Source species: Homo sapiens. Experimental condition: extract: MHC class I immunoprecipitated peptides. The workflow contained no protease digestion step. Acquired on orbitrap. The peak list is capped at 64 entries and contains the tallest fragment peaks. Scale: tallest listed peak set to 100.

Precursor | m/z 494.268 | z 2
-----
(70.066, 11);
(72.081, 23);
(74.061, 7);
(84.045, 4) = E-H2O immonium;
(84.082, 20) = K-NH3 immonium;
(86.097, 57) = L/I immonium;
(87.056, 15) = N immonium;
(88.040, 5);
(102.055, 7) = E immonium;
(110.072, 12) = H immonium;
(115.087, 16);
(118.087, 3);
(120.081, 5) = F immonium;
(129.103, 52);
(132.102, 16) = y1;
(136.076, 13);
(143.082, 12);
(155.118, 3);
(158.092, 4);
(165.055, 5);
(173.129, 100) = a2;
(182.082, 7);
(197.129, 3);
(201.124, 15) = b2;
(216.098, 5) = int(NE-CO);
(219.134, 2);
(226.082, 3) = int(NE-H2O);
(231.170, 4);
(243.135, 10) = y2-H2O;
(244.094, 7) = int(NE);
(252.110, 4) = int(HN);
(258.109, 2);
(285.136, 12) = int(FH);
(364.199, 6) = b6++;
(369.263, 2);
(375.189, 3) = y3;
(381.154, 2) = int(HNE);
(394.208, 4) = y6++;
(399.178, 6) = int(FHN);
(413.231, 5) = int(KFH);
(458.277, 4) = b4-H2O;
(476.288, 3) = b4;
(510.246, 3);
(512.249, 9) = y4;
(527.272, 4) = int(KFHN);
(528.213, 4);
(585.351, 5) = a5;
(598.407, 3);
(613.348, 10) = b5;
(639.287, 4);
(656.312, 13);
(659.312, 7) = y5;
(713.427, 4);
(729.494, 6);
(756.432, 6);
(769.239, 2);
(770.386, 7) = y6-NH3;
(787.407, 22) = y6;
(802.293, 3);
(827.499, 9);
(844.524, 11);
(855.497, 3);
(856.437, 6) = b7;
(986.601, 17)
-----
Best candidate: SLKFHNEL, very strong, 99%
Modifications: none
Formula: C45H70N12O13
Calculated mass: 986.5185 Da
Explained intensity: 60%
Cleavages seen: 6 of 7
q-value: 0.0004
Source protein: Importin-8 (IPO8, O15397)
Taxon: Homo sapiens
Neutral mass: 986.521 Da